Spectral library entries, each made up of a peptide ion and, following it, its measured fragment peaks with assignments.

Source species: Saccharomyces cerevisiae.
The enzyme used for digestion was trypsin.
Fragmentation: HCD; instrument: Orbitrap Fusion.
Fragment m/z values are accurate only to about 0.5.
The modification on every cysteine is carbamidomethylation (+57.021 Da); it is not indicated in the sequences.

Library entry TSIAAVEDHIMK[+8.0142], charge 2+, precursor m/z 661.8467
120.00	28	?
129.09	23	?
132.99	28	?
136.03	35	?
137.07	34	?
155.03	21	y1
157.13	18	?
159.12	26	?
171.07	23	b2-H2O
173.07	35	?
185.10	27	?
186.06	19	?
187.03	21	?
189.04	40	b2
203.17	18	?
205.99	32	?
210.02	60	?
211.03	29	?
212.08	68	?
213.08	21	?
214.00	23	?
215.11	18	?
223.95	100	?
225.04	20	?
226.05	58	?
228.00	18	?
235.08	21	?
244.04	19	?
267.03	30	?
268.86	18	?
272.08	26	?
284.08	93	b3-H2O
285.11	18	?
286.07	22	y2
296.08	21	?
302.10	27	b3
303.14	25	?
328.11	17	?
345.10	19	a4
346.17	18	?
385.13	18	?
399.18	23	y3
408.50	19	?
426.19	31	b5-H2O
444.20	23	b5
475.48	21	?
536.26	29	y4
552.37	22	?
567.83	34	y10++
652.38	31	?
653.23	29	?
736.22	22	?
780.35	44	y6
781.31	20	y6 13C
849.49	19	?
879.41	56	y7
950.42	73	y8
951.38	36	y8 13C
952.44	29	?
959.46	29	?
960.49	30	?
1021.47	98	y9
1022.50	49	y9 13C
1134.64	22	y10
Match confidence: secure

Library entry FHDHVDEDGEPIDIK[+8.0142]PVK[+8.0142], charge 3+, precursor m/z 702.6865
120.12	17	?
136.07	61	?
137.05	61	y1-H2O
155.04	55	y1
183.08	26	?
185.06	22	?
210.08	46	?
211.09	22	?
285.09	23	b2
300.25	20	?
303.16	15	?
318.19	64	?
326.10	19	?
351.17	27	y3
352.13	14	?
362.03	65	?
362.96	16	?
371.94	25	?
376.32	18	b6++
401.04	14	?
411.11	17	?
414.87	20	y7++
439.29	16	?
440.86	18	b7++
443.89	21	?
452.77	19	y12+++
462.33	14	?
463.41	100	y8++
487.25	21	y4
498.17	18	b8++
499.00	16	?
502.30	25	?
503.34	14	?
513.99	22	?
522.40	37	?
523.17	23	?
526.87	46	b9++
543.67	14	?
551.95	15	?
577.40	19	?
582.04	14	?
591.27	25	b10++
608.34	14	?
685.46	26	?
691.32	17	?
694.05	35	?
698.30	17	y6-NH3
715.37	37	y6
828.53	17	y7
842.53	15	?
904.29	47	?
925.58	56	y8
926.60	30	y8 13C
927.49	16	?
975.34	43	?
976.28	14	?
992.42	33	?
1043.51	46	?
1044.58	25	?
1045.56	18	?
1052.36	15	b9
1060.44	19	?
1088.44	58	?
1089.48	31	?
Match confidence: secure

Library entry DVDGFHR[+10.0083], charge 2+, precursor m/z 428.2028
114.02	2	?
120.08	5	F immonium
127.08	5	?
129.07	2	?
136.02	6	?
137.07	6	?
142.08	6	?
155.06	6	?
159.07	53	?
166.03	3	?
167.01	3	?
169.06	6	?
170.01	3	?
173.13	16	?
174.13	2	?
185.12	20	y1
187.08	100	a2
188.05	11	?
201.10	4	?
215.06	11	b2
216.03	2	?
221.16	3	?
229.08	2	?
235.13	4	?
249.13	3	?
254.10	4	?
259.04	3	?
263.62	7	?
286.09	2	?
298.11	2	?
300.21	2	?
304.17	4	y2-H2O
309.16	2	?
312.30	4	?
321.23	8	?
322.16	8	y2
325.18	2	?
341.02	2	?
349.23	4	?
351.26	2	?
355.03	3	?
359.03	3	?
370.85	2	?
373.11	2	?
401.28	2	?
412.23	4	?
419.36	3	?
469.20	4	y3
508.19	3	?
526.20	31	y4
527.19	8	y4 13C
541.28	9	?
623.23	6	y5-H2O
624.09	3	y5-H2O 13C
640.39	3	?
641.29	49	y5
642.26	17	y5 13C
652.27	6	?
654.33	3	?
655.29	7	?
669.30	3	?
670.28	48	?
671.20	3	?
750.33	2	?
Match confidence: secure